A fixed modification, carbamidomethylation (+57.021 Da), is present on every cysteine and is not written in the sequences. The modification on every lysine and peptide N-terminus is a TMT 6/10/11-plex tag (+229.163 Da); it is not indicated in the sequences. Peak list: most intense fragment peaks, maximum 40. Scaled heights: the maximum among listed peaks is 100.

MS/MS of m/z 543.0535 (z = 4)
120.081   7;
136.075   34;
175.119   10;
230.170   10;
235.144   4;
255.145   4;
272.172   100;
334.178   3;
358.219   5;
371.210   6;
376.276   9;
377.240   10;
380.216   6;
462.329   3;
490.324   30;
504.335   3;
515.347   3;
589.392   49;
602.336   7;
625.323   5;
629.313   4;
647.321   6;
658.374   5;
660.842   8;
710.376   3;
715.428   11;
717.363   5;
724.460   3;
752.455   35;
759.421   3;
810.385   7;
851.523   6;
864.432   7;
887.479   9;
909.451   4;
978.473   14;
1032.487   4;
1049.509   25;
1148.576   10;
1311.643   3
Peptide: SDQSYVISFVVPNQK, 90%
Modifications: only the fixed ones | Elemental formula: C93[13C]8H159N21[15N]2O29 | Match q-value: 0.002 | From protein: Long-chain-fatty-acid--CoA ligase 4 (ACSL4, O60488) | Protein positions: 607-621 | Protein's organism: Homo sapiens | Neutral mass: 2168.185 Da
Peak labels: 136.08 [imm(Y)], 715.43 [y4+], 230.17 [tag ion], 376.28 [y1+], 120.08 [imm(F)], 810.39 [b5+], 647.32 [b4+], 358.22 [y4++], 909.45 [b6+], 629.31 [b4-H2O+], 504.34 [y2+]

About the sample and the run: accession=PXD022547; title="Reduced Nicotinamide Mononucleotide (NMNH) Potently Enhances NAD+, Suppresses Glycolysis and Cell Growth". The sample is from Homo sapiens. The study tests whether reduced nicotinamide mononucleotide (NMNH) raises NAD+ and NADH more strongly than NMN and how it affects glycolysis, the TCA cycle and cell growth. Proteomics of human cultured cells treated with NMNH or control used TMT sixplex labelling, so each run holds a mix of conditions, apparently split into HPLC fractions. The sample: material: cultured cells. enzyme=trypsin. Spectra from Orbitrap Fusion Lumos, fragmentation method HCD.